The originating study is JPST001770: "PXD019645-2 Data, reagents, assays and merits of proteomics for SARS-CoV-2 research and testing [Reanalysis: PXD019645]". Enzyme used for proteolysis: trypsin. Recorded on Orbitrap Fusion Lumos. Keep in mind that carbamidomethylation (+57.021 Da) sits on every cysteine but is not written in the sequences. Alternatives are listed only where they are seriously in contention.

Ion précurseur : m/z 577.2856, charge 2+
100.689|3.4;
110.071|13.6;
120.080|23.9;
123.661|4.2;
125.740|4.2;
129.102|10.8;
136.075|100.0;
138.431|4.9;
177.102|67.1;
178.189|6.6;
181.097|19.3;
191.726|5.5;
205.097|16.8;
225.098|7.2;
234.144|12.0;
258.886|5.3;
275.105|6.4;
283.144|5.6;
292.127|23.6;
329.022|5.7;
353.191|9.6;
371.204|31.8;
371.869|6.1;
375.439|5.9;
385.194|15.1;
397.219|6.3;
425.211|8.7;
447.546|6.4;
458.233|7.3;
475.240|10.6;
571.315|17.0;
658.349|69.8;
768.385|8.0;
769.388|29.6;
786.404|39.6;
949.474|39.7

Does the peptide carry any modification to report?
Nope.

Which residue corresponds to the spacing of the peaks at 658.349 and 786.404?
Delta = 128.055; match: glutamine (Q) (residue mass 128.059).

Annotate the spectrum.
[(234.144, "y2 +SK"), (371.204, "y3 +H"), (571.315, "y5 +SI"), (658.349, "y6 +S"), (786.404, "y7 +Q"), (949.474, "y8 +Y"), (475.240, "y8 2+"), (205.097, "b2 +GF"), (129.102, "y1-H2O"), (353.191, "y3-H2O"), (768.385, "y7-H2O"), (769.388, "y7-NH3"), (385.194, "y7-NH3 2+"), (177.102, "a2"), (225.098, "int(HS)"), (292.127, "int(YQ)"), (425.211, "int(SSIH)"), (110.071, "Imm-H"), (120.080, "Imm-F"), (136.075, "Imm-Y")]

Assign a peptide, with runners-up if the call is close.
GFYQSSIHSK (prob. 99%)